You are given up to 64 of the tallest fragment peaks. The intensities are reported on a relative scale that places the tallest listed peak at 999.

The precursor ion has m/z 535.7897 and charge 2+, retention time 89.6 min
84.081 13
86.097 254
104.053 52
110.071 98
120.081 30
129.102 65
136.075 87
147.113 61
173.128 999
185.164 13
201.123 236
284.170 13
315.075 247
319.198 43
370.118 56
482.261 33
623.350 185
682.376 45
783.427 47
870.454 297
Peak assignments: 147.113 [y1], 319.198 [y3], 482.261 [y4], 682.376 [y6], 783.427 [y7], 870.454 [y8], 201.123 [b2], 129.102 [y1-H2O], 173.128 [a2], 84.081 [immonium K-NH3], 86.097 [immonium L/I], 136.075 [immonium Y]
Candidate sequences:
#1 SLSTSLYATK [0.99]
Mass error: -0.6 ppm | Explained intensity: 76% | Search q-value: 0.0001 | From protein: Glycine-glutamate dipeptide porin (opdP, Q88PG7) | Precursor neutral mass: 1069.565 Da

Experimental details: The sample under study is from Pseudomonas putida KT2440. Sample details: strain: PaW85 (KT2440 isogenic); material: whole cells; genotype: truA deletion; medium: M9 glucose + casamino acids; time: mid-log phase. Digestion was done with trypsin. MS used: LTQ Orbitrap XL.